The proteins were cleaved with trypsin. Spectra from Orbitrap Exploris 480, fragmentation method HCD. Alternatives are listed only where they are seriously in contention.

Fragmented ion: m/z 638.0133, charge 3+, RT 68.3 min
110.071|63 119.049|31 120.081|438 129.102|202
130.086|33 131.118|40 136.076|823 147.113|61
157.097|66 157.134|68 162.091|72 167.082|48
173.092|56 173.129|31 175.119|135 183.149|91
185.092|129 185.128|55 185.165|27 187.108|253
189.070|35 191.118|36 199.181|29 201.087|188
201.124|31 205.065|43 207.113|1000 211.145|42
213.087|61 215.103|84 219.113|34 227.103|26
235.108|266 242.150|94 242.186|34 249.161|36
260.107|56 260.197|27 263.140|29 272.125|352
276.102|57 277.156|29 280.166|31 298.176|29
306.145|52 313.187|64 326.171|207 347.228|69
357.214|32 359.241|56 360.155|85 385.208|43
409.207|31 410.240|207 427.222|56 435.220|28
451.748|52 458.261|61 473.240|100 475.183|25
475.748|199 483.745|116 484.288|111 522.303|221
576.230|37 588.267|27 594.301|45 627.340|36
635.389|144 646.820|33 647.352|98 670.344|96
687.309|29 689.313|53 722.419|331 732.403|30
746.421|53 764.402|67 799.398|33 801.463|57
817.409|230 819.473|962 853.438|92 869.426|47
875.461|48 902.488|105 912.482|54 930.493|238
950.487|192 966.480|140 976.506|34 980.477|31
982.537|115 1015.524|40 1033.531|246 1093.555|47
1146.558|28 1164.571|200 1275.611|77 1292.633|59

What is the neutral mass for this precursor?
1911.018 Da = 3 × (m/z − 1.00728).

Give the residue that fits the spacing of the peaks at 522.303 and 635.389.
Between the peaks lies a gap of 113.086, matching leucine or isoleucine (L/I), for which the residue mass is 113.084.

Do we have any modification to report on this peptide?
Nope.

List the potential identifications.
#1 LKTDPDFLYPSIYALR, 99%

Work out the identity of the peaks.
imm(F) (120.081) | imm(Y) (136.076) | y1 (175.119) | b2 (242.186) | int PSI-18 (280.166) | int PSI (298.176) | y3 (359.241) | int PDF (360.155) | b7(2+) (409.207) | y7(2+) (410.240) | b4 (458.261) | int PDFL (473.240) | int DPDF (475.183) | y4 (522.303) | y5 (635.389) | b6 (670.344) | y6 (722.419) | b7-18 (799.398) | y7-18 (801.463) | b7 (817.409) | y7 (819.473) | b8-18 (912.482) | b8 (930.493) | y8 (982.537) | b9 (1093.555)
Further peaks fit a co-eluting peptide: SFAEALQMGTEVYHSLK [z=3] - y1 (147.113) | b2 (235.108) | y2 (260.197) | b3 (306.145) | y3 (347.228) | y4 (484.288) | y5 (647.352) | y6 (746.421) | y7 (875.461) | y8 (976.506) | y9 (1033.531) | y10 (1164.571) | y11 (1292.633)